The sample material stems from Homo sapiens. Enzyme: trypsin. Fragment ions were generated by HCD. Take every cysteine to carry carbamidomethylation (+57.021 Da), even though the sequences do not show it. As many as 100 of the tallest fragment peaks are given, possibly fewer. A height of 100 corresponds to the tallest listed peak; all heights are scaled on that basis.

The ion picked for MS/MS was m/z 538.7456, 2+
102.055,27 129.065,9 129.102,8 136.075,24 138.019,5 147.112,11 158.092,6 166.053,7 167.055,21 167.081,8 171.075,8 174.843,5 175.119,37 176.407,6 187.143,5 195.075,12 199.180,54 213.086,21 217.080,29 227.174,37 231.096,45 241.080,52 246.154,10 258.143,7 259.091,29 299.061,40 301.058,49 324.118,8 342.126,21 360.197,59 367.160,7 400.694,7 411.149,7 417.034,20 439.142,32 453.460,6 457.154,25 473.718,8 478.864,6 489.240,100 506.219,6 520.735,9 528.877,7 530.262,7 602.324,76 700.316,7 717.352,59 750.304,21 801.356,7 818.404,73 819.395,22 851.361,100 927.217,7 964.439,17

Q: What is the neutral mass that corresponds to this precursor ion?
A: 1075.477 Da, which is the difference m/z − 1.00728 multiplied by 2.

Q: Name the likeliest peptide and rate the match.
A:
  EETDLENAR (near certain, 99%)

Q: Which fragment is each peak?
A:
175.119 y1
246.154 y2
360.197 y3
489.240 y4
602.324 y5
717.352 y6
818.404 y7
259.091 b2
158.092 y1-NH3
700.316 y6-NH3
400.694 y7-H2O^2
241.080 b2-H2O
342.126 b3-H2O
457.154 b4-H2O
102.055 a1
231.096 a2
217.080 internal-TD

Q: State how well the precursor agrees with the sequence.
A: The expected m/z is 538.7464, making the error -1.4 ppm.